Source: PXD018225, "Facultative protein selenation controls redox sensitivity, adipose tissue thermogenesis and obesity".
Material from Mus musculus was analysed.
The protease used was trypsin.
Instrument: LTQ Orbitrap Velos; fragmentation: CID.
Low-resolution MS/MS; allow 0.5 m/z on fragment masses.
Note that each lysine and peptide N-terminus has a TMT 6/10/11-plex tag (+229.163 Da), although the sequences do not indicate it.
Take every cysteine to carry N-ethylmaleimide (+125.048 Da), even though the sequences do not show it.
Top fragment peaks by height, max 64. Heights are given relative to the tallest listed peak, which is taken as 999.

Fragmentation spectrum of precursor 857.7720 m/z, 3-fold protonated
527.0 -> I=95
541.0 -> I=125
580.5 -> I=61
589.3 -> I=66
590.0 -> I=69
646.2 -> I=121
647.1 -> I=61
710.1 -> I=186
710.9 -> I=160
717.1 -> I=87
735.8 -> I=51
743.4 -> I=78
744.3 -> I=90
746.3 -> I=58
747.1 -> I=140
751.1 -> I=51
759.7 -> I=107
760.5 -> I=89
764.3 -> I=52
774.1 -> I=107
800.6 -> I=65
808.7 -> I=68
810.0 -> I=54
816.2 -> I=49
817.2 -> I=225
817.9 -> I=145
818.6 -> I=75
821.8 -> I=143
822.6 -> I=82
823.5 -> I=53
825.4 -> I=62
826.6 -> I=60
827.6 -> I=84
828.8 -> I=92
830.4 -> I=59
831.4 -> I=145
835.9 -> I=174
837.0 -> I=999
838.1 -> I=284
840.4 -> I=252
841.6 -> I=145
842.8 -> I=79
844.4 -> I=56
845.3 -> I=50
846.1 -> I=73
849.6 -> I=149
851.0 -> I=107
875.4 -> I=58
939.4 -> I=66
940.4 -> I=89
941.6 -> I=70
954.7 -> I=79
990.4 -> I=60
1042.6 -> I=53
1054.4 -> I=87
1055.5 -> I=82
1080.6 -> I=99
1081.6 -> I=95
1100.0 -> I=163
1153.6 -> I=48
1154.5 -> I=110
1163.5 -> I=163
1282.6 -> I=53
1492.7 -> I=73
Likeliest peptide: DCGIPLSHLQVDGGM(ox)TSNK
Probability: 99%
Close rivals: n/a
Modified residues: oxidation on M15
Chemical formula: C103[13C]8H181N27[15N]2O36S2
Monoisotopic mass: 2570.2875 Da
Mass error: +2.6 ppm
Source protein: Glycerol kinase (Gk, Q64516)
Position in protein: 420-438
Organism: Mus musculus
Order taken from the database: D1-I4, L6-H8, M15-K19
Assigned peaks: b8 2+ 589.3, b9 2+ 646.2, b10 2+ 710.1, b4 743.4, b11 2+ 759.7, b12 2+ 817.2, y5 825.4, b5 840.4, b5 iso1 841.6, y7 939.4, y8 1054.4, y9 1153.6